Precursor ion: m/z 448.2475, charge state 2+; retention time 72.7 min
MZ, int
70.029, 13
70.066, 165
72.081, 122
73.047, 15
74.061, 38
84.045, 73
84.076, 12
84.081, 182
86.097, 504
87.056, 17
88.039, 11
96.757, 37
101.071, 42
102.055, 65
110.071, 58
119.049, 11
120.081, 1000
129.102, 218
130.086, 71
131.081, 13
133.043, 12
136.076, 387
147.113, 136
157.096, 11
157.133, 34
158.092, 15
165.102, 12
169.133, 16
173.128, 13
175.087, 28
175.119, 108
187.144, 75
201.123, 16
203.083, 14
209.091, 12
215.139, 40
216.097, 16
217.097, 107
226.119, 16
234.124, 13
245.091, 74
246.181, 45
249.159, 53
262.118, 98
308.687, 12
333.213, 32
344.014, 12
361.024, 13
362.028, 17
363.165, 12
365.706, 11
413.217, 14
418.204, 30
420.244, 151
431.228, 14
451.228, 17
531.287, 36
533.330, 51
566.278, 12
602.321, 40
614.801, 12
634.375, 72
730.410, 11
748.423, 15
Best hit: FNTISSVK
Probability: 99%
Also possible: none close
Modifications: none
Calculated monoisotopic mass: 894.4811 Da
Precursor error: -0.7 ppm
Cleavages seen: 7 of 7
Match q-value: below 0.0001
Peak assignments:
- V immonium, 72.081
- T immonium, 74.061
- K-NH3 immonium, 84.081
- L/I immonium, 86.097
- N immonium, 87.056
- F immonium, 120.081
- y1-H2O, 129.102
- y1-NH3, 130.086
- y1, 147.113
- internal IS-CO, 173.128
- internal TI-CO, 187.144
- internal IS, 201.123
- internal TI, 215.139
- internal NT, 216.097
- a2, 234.124
- b2-NH3, 245.091
- y2, 246.181
- b2, 262.118
- y6-H2O^2, 308.687
- y3, 333.213
- b3, 363.165
- y7-H2O^2, 365.706
- y4, 420.244
- y5, 533.330
- y6, 634.375
- y7-H2O, 730.410
- y7, 748.423

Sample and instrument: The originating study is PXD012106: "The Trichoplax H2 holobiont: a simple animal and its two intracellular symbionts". Sample from Trichoplax sp. H2. The sample: material: whole animals. Protease for the digest: trypsin. Tandem mass spectra were obtained on Q Exactive by means of HCD fragmentation.